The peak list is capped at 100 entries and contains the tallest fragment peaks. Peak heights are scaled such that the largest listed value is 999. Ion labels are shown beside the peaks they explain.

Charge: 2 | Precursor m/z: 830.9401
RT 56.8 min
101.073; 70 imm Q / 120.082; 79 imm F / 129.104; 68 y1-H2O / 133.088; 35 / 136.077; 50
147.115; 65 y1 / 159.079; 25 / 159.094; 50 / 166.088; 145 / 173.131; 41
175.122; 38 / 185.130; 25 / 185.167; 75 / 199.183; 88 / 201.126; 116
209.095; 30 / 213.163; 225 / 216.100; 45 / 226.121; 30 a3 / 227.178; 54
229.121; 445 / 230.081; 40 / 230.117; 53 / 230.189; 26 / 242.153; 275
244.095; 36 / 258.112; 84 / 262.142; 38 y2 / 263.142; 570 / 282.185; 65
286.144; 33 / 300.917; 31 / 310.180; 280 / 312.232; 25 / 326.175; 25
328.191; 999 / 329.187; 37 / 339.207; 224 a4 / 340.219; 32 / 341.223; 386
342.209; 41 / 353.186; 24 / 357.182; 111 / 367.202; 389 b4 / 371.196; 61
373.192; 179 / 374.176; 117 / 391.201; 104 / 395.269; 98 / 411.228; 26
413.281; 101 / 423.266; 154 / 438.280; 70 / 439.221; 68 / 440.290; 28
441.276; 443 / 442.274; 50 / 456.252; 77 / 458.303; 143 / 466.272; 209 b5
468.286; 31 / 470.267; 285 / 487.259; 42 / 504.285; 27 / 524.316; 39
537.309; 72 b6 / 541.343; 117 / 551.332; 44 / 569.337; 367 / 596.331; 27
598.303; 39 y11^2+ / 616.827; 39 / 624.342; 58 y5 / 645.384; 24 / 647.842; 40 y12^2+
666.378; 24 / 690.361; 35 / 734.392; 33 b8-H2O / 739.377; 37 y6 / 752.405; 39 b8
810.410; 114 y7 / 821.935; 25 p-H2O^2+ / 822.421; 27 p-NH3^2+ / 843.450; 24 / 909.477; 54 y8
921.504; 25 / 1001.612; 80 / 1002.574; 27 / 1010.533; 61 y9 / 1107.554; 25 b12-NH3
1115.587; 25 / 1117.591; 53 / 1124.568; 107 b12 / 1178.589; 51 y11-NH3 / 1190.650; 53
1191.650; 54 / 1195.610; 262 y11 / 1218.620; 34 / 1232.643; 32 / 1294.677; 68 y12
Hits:
* [Gln->pyro-Glu]-QAALVANTVADSFKDK, probability 0.99
PTMs: cyclisation to pyroglutamate on the N-terminus
Calculated mass: 1659.8468 Da
Precursor mass error: +11.3 ppm
Intensity explained: 22%
Taxon: Leuconostoc gasicomitatum
Stretches of unproven order: Q1-L4, F13-K14

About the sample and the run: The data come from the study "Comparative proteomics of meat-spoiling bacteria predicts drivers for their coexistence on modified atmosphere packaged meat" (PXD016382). Recorded for this sample: material: bacterial cells; medium: meat simulation medium; time: exponential growth phase. enzyme=trypsin. Spectra were recorded on Q Exactive HF-X using HCD fragmentation.